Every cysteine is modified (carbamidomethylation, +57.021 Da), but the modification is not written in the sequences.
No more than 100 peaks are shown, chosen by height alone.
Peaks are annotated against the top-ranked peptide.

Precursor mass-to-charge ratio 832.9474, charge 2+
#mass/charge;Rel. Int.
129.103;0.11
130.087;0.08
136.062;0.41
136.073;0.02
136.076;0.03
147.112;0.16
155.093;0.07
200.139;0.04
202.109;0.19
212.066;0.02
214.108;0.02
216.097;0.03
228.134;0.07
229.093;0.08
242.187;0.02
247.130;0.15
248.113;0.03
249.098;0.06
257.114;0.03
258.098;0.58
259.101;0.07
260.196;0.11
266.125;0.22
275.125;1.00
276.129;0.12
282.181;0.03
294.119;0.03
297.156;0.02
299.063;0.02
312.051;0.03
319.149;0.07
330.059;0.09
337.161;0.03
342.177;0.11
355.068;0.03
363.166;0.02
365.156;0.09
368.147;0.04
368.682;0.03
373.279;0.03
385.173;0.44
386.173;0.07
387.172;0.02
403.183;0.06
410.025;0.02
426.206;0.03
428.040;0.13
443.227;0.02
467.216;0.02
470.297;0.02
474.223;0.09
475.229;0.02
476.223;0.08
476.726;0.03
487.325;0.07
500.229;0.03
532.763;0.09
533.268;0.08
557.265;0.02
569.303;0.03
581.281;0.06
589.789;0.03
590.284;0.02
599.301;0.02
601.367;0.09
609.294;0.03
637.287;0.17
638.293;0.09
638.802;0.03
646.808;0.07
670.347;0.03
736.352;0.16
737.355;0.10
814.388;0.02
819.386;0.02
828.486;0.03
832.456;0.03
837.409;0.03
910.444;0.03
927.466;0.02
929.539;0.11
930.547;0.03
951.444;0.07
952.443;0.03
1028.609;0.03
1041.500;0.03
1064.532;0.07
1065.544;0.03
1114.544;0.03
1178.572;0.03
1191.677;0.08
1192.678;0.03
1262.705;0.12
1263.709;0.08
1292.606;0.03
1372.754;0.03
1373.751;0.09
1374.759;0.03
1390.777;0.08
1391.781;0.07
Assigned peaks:
| m/z | ion |
|---|---|
| 275.125 | b2 |
| 385.173 | b3-H2O |
| 266.125 | int. HQ |
| 637.287 | b5 |
| 736.352 | b6 |
| 147.112 | y1 |
| 247.130 | a2 |
| 276.129 | b2 isotope |
| 1262.705 | y11 |
| 342.177 | int. NLN |
| 929.539 | y8 |
| 129.103 | y1-H2O |
| 260.196 | y2 |
| 737.355 | b6 isotope |
| 532.763 | b9++ |
| 601.367 | y5 |
| 1373.751 | y12-NH3 |
| 638.293 | b5 isotope |
| 474.223 | b4 |
| 1263.709 | y11 isotope |
| 1191.677 | y10 |
| 130.087 | y1-NH3 |
| 1390.777 | y12 |
| 476.223 | b8++ |
| 533.268 | b9++ isotope |
| 229.093 | int. NN |
| 1391.781 | y12 isotope |
| 1064.532 | b9 |
| 951.444 | b8 |
| 228.134 | int. NL |
| 646.808 | b11++ |
| 487.325 | y4 |
| 386.173 | b3-H2O isotope |
| 581.281 | b10-NH3++ |
| 403.183 | b3 |
| 200.139 | int. NL-CO |
| 476.726 | b8++ isotope |
| 589.789 | b10++ |
| 257.114 | b2-H2O |
| 500.229 | int. HQAY |
| 828.486 | y7 |
| 1292.606 | b11 |
| 1028.609 | y9 |
| 136.076 | imm. Y |
| 337.161 | int. HQA |
| 1178.572 | b10 |
| 1372.754 | y12-H2O |
| 1374.759 | y12-NH3 isotope |
| 1065.544 | b9 isotope |
| 1192.678 | y10 isotope |
| 952.443 | b8 isotope |
| 373.279 | y3 |
| 930.547 | y8 isotope |
| 216.097 | int. TN |
| 837.409 | b7 |
| 819.386 | b7-H2O |
| 467.216 | b8-H2O++ |
| 363.166 | int. QAY |
| 443.227 | int. TNLN |
| 242.187 | y2-H2O |
| 470.297 | y4-NH3 |
| 475.229 | b4 isotope |
| 387.172 | b3-H2O 2nd isotope |
Top hit: HHQAYVTNLNNLIK, very strong
Molecular formula: C74H117N23O21
Monoisotopic mass: 1663.8794 Da
Mass error: +0.5 ppm
Cleavages seen: 12 of 13
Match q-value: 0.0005
Order not fixed by the main ion series: none

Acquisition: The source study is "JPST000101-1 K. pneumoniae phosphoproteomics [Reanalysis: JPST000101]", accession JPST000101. Sample from Klebsiella pneumoniae. Experimental condition: extract: phosphopeptide enrichment. Digest: trypsin. Acquired on TripleTOF 5600.